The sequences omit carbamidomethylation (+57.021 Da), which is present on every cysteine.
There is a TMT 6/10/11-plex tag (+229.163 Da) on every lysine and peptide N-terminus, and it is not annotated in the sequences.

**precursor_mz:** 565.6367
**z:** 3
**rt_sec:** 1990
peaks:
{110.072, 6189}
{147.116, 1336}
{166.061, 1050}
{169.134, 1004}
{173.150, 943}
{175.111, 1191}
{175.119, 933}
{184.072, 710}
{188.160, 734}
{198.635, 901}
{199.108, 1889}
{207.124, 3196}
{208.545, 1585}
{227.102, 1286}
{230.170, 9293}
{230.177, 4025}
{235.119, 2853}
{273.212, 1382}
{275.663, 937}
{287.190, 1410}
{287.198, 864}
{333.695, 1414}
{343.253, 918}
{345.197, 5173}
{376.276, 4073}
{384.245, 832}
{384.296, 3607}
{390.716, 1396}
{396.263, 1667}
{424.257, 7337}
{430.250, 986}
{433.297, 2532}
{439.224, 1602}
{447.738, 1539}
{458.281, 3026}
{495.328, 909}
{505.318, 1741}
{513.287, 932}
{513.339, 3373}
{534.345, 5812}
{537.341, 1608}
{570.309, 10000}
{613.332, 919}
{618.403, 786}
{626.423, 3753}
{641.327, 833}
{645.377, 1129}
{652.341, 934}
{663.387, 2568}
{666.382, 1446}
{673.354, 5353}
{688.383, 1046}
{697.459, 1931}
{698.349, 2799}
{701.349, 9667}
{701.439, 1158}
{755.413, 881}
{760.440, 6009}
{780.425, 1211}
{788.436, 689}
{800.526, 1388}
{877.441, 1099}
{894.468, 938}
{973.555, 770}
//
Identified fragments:
mz,ion
376.28,y1 +K
433.30,y2 +G
534.35,y3 +T
663.39,y4 +E
760.44,y5 +P
345.20,b1 +D
513.29,b3 +PA
570.31,b4 +G
701.35,b5 +M
645.38,y4-H2O
673.35,a5
110.07,imm H
230.17,intact tag
Match: DPAGMPHPETGK (99%)
Mods: only the fixed ones; Mass error: +1.1 ppm; Explained intensity: 45%; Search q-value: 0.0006; Protein: Bifunctional 3'-phosphoadenosine 5'-phosphosulfate synthase 1 (PAPSS1, O43252); Protein positions: 523-534; Precursor neutral mass: 1693.888 Da; Order taken from the database: P2-A3, P6-H7

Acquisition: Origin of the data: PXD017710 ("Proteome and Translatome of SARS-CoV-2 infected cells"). The sample material stems from Homo sapiens. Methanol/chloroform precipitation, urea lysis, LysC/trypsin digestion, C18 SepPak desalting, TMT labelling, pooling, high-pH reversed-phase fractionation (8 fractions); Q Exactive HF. Enzyme used for proteolysis: trypsin. Peptides were fragmented with HCD and the spectra were recorded on Q Exactive HF.